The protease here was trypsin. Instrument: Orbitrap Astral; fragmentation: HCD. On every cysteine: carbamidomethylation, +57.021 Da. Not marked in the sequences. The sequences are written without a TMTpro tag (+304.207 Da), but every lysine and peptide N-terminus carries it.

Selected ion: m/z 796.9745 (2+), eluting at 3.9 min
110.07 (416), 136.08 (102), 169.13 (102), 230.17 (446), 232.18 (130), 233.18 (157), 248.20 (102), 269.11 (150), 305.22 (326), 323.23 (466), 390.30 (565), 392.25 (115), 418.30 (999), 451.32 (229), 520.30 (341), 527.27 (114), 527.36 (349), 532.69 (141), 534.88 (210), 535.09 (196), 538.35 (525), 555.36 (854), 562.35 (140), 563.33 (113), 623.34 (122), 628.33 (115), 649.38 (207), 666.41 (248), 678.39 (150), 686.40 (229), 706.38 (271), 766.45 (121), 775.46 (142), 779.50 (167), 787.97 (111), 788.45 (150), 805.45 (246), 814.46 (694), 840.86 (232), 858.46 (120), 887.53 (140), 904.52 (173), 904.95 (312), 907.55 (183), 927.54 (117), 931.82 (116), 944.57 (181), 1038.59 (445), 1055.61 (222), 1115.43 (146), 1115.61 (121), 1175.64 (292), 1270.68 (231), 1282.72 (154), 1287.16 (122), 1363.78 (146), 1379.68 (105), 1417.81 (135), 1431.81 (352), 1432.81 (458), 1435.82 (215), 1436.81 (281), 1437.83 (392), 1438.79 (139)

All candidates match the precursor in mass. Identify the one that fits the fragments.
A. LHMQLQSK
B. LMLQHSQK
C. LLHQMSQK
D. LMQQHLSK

Final answer: A, LHMQLQSK. For the b and y ions, the match counts are 13 for A, 5 for B, 5 for C and 6 for D.

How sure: confident, 99%
Fragment annotation: H immonium 110.07; HM internal 269.11; cleaved tag 305.22; a1 390.30; b1 418.30; y1 451.32; a2 527.36; y2 538.35; b2 555.36; y3-17 649.38; y3 666.41; b3 686.40; y4 779.50; p-18^2 787.97; p-17^2 788.45; b4 814.46; y5 907.55; b5 927.54; y6 1038.59; b6 1055.61; y7 1175.64